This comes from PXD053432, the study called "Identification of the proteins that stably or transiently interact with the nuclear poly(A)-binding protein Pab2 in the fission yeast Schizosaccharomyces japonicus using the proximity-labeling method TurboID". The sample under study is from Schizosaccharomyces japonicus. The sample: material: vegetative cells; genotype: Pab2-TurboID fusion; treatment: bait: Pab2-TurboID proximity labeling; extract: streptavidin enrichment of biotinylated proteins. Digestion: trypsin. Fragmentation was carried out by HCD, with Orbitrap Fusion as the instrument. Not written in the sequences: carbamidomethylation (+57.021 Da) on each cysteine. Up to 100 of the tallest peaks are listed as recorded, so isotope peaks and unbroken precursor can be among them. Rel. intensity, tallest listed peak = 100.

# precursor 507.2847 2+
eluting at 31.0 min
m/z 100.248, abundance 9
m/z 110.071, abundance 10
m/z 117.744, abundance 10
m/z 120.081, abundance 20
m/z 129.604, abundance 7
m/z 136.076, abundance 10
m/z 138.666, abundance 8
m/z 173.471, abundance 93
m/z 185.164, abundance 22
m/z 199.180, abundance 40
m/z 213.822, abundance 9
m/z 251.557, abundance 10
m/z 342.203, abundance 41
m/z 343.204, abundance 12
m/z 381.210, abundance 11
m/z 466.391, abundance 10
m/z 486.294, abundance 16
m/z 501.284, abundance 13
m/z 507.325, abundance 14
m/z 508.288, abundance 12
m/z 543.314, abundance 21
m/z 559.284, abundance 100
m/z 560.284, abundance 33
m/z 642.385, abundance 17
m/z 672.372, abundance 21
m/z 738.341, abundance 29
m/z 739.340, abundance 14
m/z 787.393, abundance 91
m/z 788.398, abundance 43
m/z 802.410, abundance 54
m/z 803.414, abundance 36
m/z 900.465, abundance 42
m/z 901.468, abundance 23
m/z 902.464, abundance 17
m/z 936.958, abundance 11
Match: LIDIPASER [very strong, 99%]
Source protein: 1,3-beta-glucan synthase (bgs4, B6K320); Protein positions: 468-476; Organism: Schizosaccharomyces japonicus; Order not fixed by the main ion series: P5-R9
Annotation:
- 199.180: a2
- 342.203: b3
- 343.204: b3 13C
- 559.284: y5
- 560.284: y5 13C
- 672.372: y6
- 787.393: y7
- 788.398: y7 13C